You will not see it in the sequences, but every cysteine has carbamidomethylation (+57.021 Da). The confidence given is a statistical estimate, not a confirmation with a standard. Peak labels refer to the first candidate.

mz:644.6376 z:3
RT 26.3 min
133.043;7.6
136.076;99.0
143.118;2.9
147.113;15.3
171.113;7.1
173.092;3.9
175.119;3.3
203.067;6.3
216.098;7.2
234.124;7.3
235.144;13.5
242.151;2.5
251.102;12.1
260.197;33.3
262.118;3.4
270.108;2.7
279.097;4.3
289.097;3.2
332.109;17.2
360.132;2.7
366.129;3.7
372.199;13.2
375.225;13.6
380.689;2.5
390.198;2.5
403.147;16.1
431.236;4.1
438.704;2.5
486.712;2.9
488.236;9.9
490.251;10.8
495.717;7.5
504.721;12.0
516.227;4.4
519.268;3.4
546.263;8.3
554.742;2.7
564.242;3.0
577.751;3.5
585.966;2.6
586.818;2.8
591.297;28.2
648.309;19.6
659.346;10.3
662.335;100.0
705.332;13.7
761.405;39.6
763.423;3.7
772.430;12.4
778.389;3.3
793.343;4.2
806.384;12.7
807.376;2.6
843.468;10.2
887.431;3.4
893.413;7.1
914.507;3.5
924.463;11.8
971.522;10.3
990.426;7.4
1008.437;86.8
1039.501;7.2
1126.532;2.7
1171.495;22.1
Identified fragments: 662.335 is y6; 136.076 is imm. Y; 1008.437 is b9; 761.405 is y7; 260.197 is y2; 591.297 is y5; 1171.495 is b10; 648.309 is b5; 332.109 is internal TDD; 403.147 is internal ATDD; 147.113 is y1; 705.332 is b6; 375.225 is y3; 372.199 is b3; 806.384 is b7; 251.102 is internal DY-CO; 504.721 is b9^2+; 924.463 is y8; 490.251 is y4; 495.717 is b9-H2O^2+; 990.426 is b9-H2O; 1039.501 is y9; 216.098 is b2; 893.413 is b8; 171.113 is internal VA; 203.067 is internal SD; 279.097 is internal DY; 173.092 is internal AT; 366.129 is internal SDY; 519.268 is b4; 778.389 is a7; 143.118 is internal VA-CO; 1126.532 is y10
Proposed peptide: SQRFEGTSDYVATDDLK
Conf.: 0.99
Modifications: none
Theoretical neutral mass: 1930.8908 Da
Bond coverage: 15 of 16
Source protein: ATP-dependent protease subunit (CCNA_01522, A0A0H3C7K1)
Position in protein: 2-18
Precursor neutral mass: 1930.891 Da
Order not fixed by the main ion series: S1-Q2

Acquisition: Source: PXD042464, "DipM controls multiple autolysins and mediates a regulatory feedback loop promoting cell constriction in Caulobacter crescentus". The analysed material came from Caulobacter vibrioides. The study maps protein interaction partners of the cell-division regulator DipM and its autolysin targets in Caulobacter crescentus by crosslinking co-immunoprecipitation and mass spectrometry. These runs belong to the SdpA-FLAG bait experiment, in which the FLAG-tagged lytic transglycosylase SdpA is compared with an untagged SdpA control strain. Protease: trypsin. Setup: Q Exactive Plus, HCD.